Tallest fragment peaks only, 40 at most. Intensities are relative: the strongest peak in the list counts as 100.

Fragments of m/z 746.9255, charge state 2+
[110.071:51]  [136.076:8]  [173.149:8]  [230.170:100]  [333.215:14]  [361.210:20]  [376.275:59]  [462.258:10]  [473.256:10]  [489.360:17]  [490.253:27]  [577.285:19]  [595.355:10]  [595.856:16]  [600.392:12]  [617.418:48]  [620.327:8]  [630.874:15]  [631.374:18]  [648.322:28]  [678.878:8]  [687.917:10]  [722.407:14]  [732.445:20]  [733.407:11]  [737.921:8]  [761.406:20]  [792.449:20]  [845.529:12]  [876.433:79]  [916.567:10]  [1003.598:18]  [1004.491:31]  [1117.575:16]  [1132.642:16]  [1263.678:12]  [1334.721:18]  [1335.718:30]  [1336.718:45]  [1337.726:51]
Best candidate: [+229.1629]-MESALDQLK[+229.1629]
Assignment confidence: 99%
Chemical formula: C59[13C]8H115N13[15N]2O20S
Precursor error: -0.5 ppm
Cleavages seen: 8 of 8
Source protein: Transaldolase (Taldo1, Q93092)
Location: 11-19
Order not fixed by the main ion series: none
Fragment assignments: whole tag = 230.170, a1 = 333.215, b1 = 361.210, y1 = 376.275, a2 = 462.258, y2 = 489.360, b2 = 490.253, b3 = 577.285, y3-NH3 = 600.392, y3 = 617.418, a4 = 620.327, b4 = 648.322, y4 = 732.445, a5 = 733.407, parent-H2O(2+) = 737.921, b5 = 761.406, y5 = 845.529, b6 = 876.433, y6 = 916.567, y7 = 1003.598, b7 = 1004.491, b8 = 1117.575, y8 = 1132.642

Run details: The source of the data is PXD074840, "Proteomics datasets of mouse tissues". The analysed material came from Mus musculus. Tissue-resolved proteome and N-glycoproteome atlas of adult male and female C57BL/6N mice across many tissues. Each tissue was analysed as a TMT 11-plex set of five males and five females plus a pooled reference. The digest was prepared with trypsin. Acquisition details: instrument Orbitrap Exploris 240, fragmentation HCD.